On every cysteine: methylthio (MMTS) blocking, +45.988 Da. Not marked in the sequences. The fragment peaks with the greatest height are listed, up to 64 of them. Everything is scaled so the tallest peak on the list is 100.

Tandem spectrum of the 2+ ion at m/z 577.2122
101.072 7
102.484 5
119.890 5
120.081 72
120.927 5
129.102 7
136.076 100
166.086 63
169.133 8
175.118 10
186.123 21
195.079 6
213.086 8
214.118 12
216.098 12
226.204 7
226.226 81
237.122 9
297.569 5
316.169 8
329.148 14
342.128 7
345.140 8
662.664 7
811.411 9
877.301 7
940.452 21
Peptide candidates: {"SQETECTYF": "very high"}
Formula: C48H68N10O19S2; Theoretical neutral mass: 1152.4104 Da; Share of listed intensity explained: 53%; From protein: Malate dehydrogenase, mitochondrial (MDH2, P40926); Species: Homo sapiens; Specificity: one end was not made by the enzyme; Residues whose order the peaks leave open: S1-Q2, T4-T7
Labelled peaks: 101.072 immonium Q, 120.081 immonium F, 136.076 immonium Y, 166.086 y1, 216.098 b2, 329.148 y2, 345.140 b3

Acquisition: Sampled organism(s): Homo sapiens. The study introduces a peroxisome-targeted 3XHA epitope tag (PEROXO-Tag) and an anti-HA immunoprecipitation workflow for rapid isolation of peroxisomes from HEK293T cells, characterised by proteomics. The sample: strain: HEK293T; material: whole-cell lysate; extract: none (whole-cell digest); pool: Control-PEROXO and HA-PEROXO cells combined, high pH fractionated. Protease for the digest: trypsin. Instrument | Q Exactive HF-X.